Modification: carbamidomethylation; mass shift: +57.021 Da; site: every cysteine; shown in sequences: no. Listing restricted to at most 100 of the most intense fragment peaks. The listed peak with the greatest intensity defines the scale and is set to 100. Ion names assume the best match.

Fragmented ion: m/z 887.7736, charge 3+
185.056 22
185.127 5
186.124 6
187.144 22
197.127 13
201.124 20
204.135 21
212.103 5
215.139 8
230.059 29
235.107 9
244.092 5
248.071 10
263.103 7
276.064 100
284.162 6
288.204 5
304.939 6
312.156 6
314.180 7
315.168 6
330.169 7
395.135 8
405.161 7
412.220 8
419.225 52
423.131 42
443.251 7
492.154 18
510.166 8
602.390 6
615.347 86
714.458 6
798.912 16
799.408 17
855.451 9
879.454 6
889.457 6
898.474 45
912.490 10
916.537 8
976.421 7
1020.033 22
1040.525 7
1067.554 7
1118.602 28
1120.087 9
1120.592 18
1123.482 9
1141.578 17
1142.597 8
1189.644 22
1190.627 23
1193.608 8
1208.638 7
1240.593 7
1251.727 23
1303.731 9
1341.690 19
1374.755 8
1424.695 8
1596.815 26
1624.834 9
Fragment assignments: 204.135 = y(2) +GK, 419.225 = y(4) +SQ, 615.347 = y(6) +PV, 898.474 = y(8) +PW, 1596.815 = y(14), 798.912 = y(14)^2, 855.451 = y(15)^2 +L, 1020.033 = y(18)^2 +TDL, 1120.087 = y(20)^2 +SL, 1193.608 = y(21)^2 +F, 276.064 = b(2) +CD, 423.131 = b(3) +F, 510.166 = b(4) +S, 186.124 = y(2)-18, 314.180 = y(3)-18, 315.168 = y(3)-17, 1067.554 = y(19)-18^2, 492.154 = b(4)-18, 248.071 = a(2), 395.135 = a(3), 187.144 = int LT-28, 197.127 = int PV, 201.124 = int SL, 215.139 = int LT, 235.107 = int FS, 263.103 = int DF, 284.162 = int PVS, 412.220 = int PVSQ, 443.251 = int LTDL, 799.408 = y(14)^2+i, 1120.592 = y(20)^2+i
Assignment: CDFSLTDLLGELQRDPWPVSQGK (prob. 0.90)
Molecular formula: C117H181N31O38S
Calculated monoisotopic mass: 2660.2905 Da
Precursor mass error: +3.2 ppm
Matched intensity: 65%
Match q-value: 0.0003
Organism: Dreissena polymorpha
Residues the ladder does not order: C1-D2, T6-L8, G10-D15, P16-W17, P18-V19, S20-Q21, G22-K23

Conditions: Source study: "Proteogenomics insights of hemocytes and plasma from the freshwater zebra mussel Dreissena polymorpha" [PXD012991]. organism=Dreissena polymorpha. Proteolysis was carried out with trypsin. MS used: Q Exactive.